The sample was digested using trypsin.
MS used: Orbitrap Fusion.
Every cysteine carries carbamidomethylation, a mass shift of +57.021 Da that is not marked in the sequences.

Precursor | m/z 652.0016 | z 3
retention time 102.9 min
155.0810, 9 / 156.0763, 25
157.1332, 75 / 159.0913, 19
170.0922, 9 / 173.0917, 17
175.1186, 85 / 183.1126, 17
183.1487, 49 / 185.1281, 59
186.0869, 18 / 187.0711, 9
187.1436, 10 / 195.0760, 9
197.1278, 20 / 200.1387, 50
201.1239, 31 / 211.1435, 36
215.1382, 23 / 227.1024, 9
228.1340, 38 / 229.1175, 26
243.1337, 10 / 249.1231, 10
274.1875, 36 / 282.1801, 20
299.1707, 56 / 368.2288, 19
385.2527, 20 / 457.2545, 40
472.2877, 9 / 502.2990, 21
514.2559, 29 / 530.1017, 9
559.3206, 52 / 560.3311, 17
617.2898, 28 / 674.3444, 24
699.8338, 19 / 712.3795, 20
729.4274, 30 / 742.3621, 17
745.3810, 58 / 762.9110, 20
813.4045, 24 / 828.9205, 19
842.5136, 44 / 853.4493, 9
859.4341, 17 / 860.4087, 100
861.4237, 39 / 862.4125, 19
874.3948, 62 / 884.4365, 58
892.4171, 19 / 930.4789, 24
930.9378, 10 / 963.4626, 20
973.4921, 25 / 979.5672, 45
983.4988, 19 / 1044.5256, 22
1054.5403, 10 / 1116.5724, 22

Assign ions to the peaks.
175.1186  y1 +R
274.1875  y2 +V
502.2990  y4 +VE
729.4274  y6 +NI
842.5136  y7 +L
979.5672  y8 +H
712.3795  y12^2
762.9110  y13^2 +T
185.1281  b2 +LA
299.1707  b3 +N
157.1332  a2

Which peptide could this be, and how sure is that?
- LANMTDSELHLNIVEVR | 90%
Further peaks fit a co-eluting peptide: NPEASQEFAVAALDHAMR [z=3] - y4 514.2559, y6 742.3621, y7 813.4045, y8 884.4365, y10 1054.5403